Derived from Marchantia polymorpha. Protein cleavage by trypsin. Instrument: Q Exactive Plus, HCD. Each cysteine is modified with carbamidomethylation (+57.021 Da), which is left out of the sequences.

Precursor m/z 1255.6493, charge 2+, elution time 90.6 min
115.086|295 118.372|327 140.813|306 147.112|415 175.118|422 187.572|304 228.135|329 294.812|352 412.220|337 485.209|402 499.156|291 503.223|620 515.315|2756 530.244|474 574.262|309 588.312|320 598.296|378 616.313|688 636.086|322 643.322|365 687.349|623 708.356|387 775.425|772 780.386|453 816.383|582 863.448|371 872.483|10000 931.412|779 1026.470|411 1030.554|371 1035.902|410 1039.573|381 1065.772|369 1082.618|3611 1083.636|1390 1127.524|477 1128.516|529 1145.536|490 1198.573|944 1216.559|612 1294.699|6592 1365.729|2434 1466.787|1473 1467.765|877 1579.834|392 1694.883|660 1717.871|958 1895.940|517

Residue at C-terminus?
Lysine, written K.

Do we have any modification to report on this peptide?
No modification to report.

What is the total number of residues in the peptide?
A total of 24 residues.

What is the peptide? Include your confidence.
ALGCTLAEDLTAPDPLPPYPASIK, probability 99%

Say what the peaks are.
y1 at 147.112; b5-H2O at 485.209; b5 at 503.223; y5 at 515.315; a6 at 588.312; b6-H2O at 598.296; b6 at 616.313; b7 at 687.349; y7 at 775.425; b8 at 816.383; y8 at 872.483; b9 at 931.412; b10-H2O at 1026.470; y10 at 1082.618; b11-H2O at 1127.524; b11 at 1145.536; b12-H2O at 1198.573; b12 at 1216.559; y12 at 1294.699; y13 at 1365.729; y14 at 1466.787; y15 at 1579.834; y16 at 1694.883

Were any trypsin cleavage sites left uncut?
It has none.

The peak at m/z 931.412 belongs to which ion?
The peak at m/z 931.412 is b9: the first 9 residues (ALGCTLAED), charge 1+.

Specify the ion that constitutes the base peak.
m/z 872.483 is y8: the last 8 residues (PPYPASIK), charge 1+.

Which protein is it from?
Molybdopterin biosynthesis protein CNX1 (AXG93_4295s1190, A0A176WB58), residues 45 to 68 (not unique: other genes encoding it, 1).